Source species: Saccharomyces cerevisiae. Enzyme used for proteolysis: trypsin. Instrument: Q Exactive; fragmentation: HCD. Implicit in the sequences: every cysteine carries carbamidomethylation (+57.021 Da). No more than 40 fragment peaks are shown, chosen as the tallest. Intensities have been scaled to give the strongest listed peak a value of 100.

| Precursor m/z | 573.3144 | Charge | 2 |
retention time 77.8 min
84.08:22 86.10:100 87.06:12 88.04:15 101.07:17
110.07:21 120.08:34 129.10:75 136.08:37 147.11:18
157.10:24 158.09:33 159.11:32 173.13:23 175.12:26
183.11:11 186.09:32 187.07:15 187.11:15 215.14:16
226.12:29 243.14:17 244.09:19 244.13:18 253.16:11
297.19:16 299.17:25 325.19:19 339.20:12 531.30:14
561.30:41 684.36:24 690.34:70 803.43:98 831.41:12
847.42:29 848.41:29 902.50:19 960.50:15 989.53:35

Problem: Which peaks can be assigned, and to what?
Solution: 175.12 y1, 561.30 y5, 690.34 y6, 803.43 y7, 902.50 y8, 989.53 y9, 157.10 b2, 244.13 b3, 158.09 y1-NH3, 226.12 b3-H2O, 325.19 b4-H2O, 129.10 a2, 159.11 VS-CO internal, 187.07 EG internal, 187.11 VS internal, 215.14 LE-CO internal, 243.14 LE internal, 86.10 immonium L/I

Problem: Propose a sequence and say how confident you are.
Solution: GVSVLEGESIR
Certainty: 99%

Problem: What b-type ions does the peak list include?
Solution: b2 and b3.

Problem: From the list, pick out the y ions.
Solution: y1, y5, y6, y7, y8 and y9.

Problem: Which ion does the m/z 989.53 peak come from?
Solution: It is y9 at m/z 989.53: the last 9 residues (SVLEGESIR), charge 1+.